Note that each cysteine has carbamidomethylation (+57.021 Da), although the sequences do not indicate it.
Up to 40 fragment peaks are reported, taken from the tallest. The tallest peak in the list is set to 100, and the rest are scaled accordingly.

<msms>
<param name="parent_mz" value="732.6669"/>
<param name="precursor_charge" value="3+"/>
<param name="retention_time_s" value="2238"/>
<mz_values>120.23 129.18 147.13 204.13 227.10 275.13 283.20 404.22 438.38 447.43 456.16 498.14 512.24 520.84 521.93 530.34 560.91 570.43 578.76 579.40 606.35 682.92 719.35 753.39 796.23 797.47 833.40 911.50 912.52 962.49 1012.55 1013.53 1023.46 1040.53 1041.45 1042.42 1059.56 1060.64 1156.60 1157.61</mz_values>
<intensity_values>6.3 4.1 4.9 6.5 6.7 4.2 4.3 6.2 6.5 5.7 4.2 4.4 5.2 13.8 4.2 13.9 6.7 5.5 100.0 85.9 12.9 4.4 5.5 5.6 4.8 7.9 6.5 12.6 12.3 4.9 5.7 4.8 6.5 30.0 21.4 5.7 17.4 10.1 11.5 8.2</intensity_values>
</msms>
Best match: FYRGDTGNEPPENLSDEAGK, 0.99
PTMs: none; Elemental formula: C93H138N26O36; Matched intensity: 65%; Residues whose order the peaks leave open: F1-G7, S15-D16
Fragment matches: 129.18 y1-H2O, 147.13 y1, 204.13 y2, 275.13 y3, 283.20 a2, 404.22 y4, 456.16 b8(2+), 520.84 b9(2+), 530.34 y10(2+), 578.76 y11(2+), 606.35 y6, 719.35 y7, 797.47 b7, 833.40 y8, 911.50 b8, 962.49 y9, 1012.55 a9, 1023.46 b9-NH3, 1040.53 b9, 1041.45 b9 13C, 1059.56 y10, 1060.64 y10 13C, 1156.60 y11, 1157.61 y11 13C

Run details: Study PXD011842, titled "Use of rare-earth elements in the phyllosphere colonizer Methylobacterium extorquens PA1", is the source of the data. Material from Methylorubrum extorquens PA1 was analysed. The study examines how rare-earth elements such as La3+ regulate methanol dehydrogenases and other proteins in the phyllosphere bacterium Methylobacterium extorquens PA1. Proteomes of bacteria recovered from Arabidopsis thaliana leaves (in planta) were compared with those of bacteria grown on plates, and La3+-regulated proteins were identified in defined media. Conditions of this sample: strain: PA1; material: bacterial cells. The protease here was trypsin. Instrument: Orbitrap Fusion, HCD. MS2 resolution: low (0.5 m/z tolerance).